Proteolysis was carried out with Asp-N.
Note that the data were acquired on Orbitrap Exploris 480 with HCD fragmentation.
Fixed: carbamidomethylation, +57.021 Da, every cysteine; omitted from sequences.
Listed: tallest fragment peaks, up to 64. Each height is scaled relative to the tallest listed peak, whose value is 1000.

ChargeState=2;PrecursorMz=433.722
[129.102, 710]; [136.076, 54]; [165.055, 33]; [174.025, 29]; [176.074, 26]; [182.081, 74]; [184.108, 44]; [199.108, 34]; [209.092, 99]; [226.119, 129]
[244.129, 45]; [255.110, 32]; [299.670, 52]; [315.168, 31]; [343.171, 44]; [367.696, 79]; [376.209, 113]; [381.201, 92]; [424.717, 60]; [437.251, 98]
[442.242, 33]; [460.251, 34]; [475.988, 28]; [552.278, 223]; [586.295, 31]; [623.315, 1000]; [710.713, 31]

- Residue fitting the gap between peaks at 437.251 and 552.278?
  The separation is 115.027, consistent with aspartate (D) at residue mass 115.027.

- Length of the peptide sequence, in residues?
  It has 7 residues.

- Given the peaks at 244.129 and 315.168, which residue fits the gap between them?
  The gap is 71.039, which matches alanine (A), residue mass 71.037.

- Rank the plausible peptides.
  DKADRVY
Probability: 99%
Runners-up: none in contention

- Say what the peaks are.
  136.08 (immonium Y) | 182.08 (y1) | 226.12 (b2-H2O) | 244.13 (b2) | 315.17 (b3) | 343.17 (internal ADR) | 367.70 (y6-NH3++) | 376.21 (y6++) | 424.72 (parent-H2O++) | 437.25 (y3) | 442.24 (internal ADRV) | 552.28 (y4) | 586.30 (b5) | 623.32 (y5)

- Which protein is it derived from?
  Protein purity of essence (LOC113494523, A0A7E5VK81), residues 3771 to 3777.

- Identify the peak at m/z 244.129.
  It is b2 at m/z 244.129: the first 2 residues (DK), charge 1+.

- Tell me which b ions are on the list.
  b2, b3 and b5.

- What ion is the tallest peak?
  Ion: y5. m/z: 623.315. Corresponds to the last 5 residues (ADRVY), charge 1+.